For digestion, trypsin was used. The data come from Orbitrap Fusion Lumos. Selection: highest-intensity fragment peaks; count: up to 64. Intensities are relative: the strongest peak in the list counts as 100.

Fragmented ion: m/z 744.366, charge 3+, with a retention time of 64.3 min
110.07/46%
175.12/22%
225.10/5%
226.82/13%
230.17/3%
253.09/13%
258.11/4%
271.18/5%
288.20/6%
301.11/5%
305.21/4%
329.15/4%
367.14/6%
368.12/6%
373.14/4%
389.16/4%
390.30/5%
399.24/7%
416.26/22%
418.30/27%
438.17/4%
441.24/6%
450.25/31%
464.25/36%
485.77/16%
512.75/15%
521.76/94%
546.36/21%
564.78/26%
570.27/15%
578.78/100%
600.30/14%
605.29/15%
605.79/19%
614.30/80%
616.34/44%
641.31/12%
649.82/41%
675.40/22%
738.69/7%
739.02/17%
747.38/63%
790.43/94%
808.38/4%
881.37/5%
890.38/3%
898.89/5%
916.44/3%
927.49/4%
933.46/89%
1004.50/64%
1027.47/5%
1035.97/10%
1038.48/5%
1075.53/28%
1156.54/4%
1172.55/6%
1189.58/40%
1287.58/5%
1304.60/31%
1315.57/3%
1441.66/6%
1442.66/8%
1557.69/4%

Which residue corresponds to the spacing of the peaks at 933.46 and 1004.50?
Gap 71.04: alanine (A), residue mass 71.04.

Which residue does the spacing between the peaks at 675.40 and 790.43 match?
Observed difference: 115.03. Matching residue: aspartate (D). Residue mass: 115.03.

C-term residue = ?
Arginine, i.e. R.

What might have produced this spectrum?
[TMTpro]-LQEDHDNAAWMAEQLR
Chance of being right: 0.99

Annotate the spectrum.
immonium H	110.07
y1	175.12
int DH-CO	225.10
int DH	253.09
int QE	258.11
y2-NH3	271.18
y2	288.20
int DNA	301.11
tag ion	305.21
int AEQ	329.15
int HDN	367.14
int DHD	368.12
int QED	373.14
int AWM	389.16
a1	390.30
y3-NH3	399.24
y3	416.26
b1	418.30
int HDNA	438.17
b5 2+	464.25
b6-H2O 2+	512.75
b6 2+	521.76
b2	546.36
b7-NH3 2+	570.27
b7 2+	578.78
b8-H2O 2+	605.29
b8-NH3 2+	605.79
b8 2+	614.30
y5	616.34
b9-NH3 2+	641.31
b9 2+	649.82
b3	675.40
prec-NH3 3+	738.69
prec-NH3 3+ isotope	739.02
y6	747.38
b4	790.43
b11 2+	808.38
y15-NH3 2+	898.89
y7-NH3	916.44
b5	927.49
y7	933.46
y8	1004.50
y9	1075.53
y10-NH3	1172.55
y10	1189.58
y11-NH3	1287.58
y11	1304.60
y12	1441.66
y12 isotope	1442.66

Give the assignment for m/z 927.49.
The ion b5 accounts for m/z 927.49: the first 5 residues (LQEDH), charge 1+.